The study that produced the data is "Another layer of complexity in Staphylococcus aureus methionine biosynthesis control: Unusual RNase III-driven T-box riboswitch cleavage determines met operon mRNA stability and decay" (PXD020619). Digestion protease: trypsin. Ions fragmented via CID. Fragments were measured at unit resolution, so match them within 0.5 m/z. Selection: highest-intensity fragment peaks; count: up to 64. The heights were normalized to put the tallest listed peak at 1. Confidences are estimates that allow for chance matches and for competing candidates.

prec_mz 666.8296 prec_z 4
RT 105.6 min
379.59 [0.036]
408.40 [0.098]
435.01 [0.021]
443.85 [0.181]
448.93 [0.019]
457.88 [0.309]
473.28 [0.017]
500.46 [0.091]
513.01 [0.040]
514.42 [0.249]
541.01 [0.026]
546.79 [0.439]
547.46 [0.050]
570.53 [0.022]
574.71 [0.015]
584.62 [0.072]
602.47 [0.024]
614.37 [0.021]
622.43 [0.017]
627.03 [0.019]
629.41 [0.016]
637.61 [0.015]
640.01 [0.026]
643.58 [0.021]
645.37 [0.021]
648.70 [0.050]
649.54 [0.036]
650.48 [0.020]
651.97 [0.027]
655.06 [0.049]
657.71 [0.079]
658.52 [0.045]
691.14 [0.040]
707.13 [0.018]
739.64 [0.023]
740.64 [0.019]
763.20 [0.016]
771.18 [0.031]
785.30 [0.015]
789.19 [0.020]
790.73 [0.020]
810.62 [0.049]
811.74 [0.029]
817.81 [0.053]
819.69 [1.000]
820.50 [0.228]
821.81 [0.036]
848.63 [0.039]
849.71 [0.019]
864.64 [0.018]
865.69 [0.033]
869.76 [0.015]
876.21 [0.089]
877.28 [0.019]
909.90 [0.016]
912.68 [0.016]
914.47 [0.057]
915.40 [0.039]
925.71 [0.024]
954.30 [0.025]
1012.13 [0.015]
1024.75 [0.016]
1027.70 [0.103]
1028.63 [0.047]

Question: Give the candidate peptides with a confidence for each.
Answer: RGYEHDGVIPC[Carbamidomethyl]GALDTLAHEIANR, 99%

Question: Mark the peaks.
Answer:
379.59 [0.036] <?>
408.40 [0.098] <b7 2+>
435.01 [0.021] <?>
443.85 [0.181] <?>
448.93 [0.019] <?>
457.88 [0.309] <b8 2+>
473.28 [0.017] <?>
500.46 [0.091] <?>
513.01 [0.040] <?>
514.42 [0.249] <b9 2+ or y14 3+>
541.01 [0.026] <?>
546.79 [0.439] <y15 3+>
547.46 [0.050] <?>
570.53 [0.022] <?>
574.71 [0.015] <?>
584.62 [0.072] <?>
602.47 [0.024] <y5>
614.37 [0.021] <?>
622.43 [0.017] <?>
627.03 [0.019] <?>
629.41 [0.016] <?>
637.61 [0.015] <?>
640.01 [0.026] <?>
643.58 [0.021] <b5>
645.37 [0.021] <?>
648.70 [0.050] <?>
649.54 [0.036] <?>
650.48 [0.020] <?>
651.97 [0.027] <?>
655.06 [0.049] <?>
657.71 [0.079] <?>
658.52 [0.045] <?>
691.14 [0.040] <y13 2+>
707.13 [0.018] <?>
739.64 [0.023] <y6>
740.64 [0.019] <?>
763.20 [0.016] <?>
771.18 [0.031] <y14 2+>
785.30 [0.015] <?>
789.19 [0.020] <?>
790.73 [0.020] <?>
810.62 [0.049] <y7>
811.74 [0.029] <y7 isotope>
817.81 [0.053] <?>
819.69 [1.000] <y15 2+>
820.50 [0.228] <?>
821.81 [0.036] <?>
848.63 [0.039] <?>
849.71 [0.019] <?>
864.64 [0.018] <?>
865.69 [0.033] <?>
869.76 [0.015] <?>
876.21 [0.089] <y16 2+>
877.28 [0.019] <?>
909.90 [0.016] <?>
912.68 [0.016] <?>
914.47 [0.057] <b8>
915.40 [0.039] <b8 isotope>
925.71 [0.024] <y17 2+>
954.30 [0.025] <y18 2+>
1012.13 [0.015] <?>
1024.75 [0.016] <?>
1027.70 [0.103] <b9>
1028.63 [0.047] <b9 isotope>

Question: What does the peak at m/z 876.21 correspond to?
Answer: mz=876.21; ion=y16 2+; description=the last 16 residues (IPCGALDTLAHEIANR), charge 2+

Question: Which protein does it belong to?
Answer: Allophanate hydrolase subunit 2 (NWMN_0686, A0A0H3KF20), residues 20 to 43.